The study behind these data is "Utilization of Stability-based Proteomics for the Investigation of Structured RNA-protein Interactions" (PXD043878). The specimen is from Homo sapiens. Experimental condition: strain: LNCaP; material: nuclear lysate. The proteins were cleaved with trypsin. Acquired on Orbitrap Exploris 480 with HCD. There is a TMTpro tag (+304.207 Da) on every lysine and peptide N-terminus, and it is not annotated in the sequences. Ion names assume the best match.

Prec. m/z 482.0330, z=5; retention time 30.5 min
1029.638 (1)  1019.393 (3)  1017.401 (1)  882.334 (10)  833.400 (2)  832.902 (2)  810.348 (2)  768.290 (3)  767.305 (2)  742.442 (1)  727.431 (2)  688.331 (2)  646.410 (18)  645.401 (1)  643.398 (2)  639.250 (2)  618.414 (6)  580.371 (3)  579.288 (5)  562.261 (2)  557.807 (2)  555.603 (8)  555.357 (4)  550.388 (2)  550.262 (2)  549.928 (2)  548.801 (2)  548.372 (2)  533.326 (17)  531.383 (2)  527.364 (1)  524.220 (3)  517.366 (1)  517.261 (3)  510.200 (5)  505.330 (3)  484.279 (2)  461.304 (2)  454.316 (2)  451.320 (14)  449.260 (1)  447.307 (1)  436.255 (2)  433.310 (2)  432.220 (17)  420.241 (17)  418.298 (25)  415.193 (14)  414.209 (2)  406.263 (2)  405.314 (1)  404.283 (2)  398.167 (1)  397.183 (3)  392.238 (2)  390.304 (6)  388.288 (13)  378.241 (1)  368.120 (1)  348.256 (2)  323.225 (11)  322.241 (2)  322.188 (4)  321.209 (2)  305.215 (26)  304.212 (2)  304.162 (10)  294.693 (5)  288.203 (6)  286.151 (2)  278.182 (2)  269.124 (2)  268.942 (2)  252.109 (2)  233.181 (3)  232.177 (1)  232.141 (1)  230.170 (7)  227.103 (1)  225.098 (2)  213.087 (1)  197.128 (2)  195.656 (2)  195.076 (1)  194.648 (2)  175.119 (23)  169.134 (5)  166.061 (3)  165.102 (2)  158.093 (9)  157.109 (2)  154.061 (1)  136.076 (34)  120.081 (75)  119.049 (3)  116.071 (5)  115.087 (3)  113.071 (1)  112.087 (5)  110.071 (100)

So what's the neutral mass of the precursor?
(m/z − 1.00728) × 5 = 2405.129 Da.

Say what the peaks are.
175.119: y1, 304.162: y2, 432.220: y3, 579.288: y4, 420.241: b1, 533.326: b2, 646.410: b3, 392.238: b4++, 449.260: b5++, 517.261: b10+++, 832.902: b11++, 555.603: b11+++, 157.109: y1-H2O, 158.093: y1-NH3, 286.151: y2-H2O, 414.209: y3-H2O, 415.193: y3-NH3, 562.261: y4-NH3, 505.330: a2, 618.414: a3, 252.109: internal HN, 368.120: internal HDD, 524.220: internal DRHD, 110.071: immonium H, 112.087: immonium R-NH3, 120.081: immonium F, 136.076: immonium Y, 305.215: tag ion, 833.400: b11++ isotope

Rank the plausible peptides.
- DLLHNEDRHDDYFQER (confidence 99%)

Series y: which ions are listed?
y1, y2, y3 and y4.

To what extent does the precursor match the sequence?
That is an error of -1.4 ppm, since the calculated m/z is 482.0337.